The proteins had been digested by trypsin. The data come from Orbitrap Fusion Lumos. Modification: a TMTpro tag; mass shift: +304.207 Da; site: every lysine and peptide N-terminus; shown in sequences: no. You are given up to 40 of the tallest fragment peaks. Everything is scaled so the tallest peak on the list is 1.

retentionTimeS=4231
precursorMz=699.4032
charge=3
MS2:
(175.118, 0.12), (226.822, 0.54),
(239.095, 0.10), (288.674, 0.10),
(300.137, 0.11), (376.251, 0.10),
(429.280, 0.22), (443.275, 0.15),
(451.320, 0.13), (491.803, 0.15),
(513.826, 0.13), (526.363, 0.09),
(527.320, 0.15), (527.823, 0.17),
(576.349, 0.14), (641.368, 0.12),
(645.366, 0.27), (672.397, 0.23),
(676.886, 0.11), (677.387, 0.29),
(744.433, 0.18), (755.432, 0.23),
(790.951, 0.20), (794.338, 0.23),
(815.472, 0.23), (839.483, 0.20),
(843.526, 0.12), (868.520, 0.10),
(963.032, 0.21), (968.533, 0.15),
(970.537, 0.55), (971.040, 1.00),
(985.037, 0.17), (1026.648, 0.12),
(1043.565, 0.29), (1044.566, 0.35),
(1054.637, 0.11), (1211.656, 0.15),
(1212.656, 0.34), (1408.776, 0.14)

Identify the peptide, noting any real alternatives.
DRLPVPAPMAVGAIQTR - 99%

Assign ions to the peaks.
1044.57 -> y10 13C, 1043.57 -> y10, 645.37 -> y6, 815.47 -> y8, 672.40 -> b3-NH3, 744.43 -> y7, 527.82 -> b7++ 13C, 527.32 -> b7++, 443.28 -> b5++, 491.80 -> b6++, 1211.66 -> y12, 175.12 -> y1, 641.37 -> b9++, 300.14 -> internal APM, 676.89 -> b10++, 288.67 -> b2++, 868.52 -> b5-NH3

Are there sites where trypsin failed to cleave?
1, C-terminal to R2.

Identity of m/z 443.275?
The identity of the m/z 443.275 peak is b5++: the first 5 residues (DRLPV), charge 2+.

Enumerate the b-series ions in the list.
b2, b5, b6, b7, b9 and b10.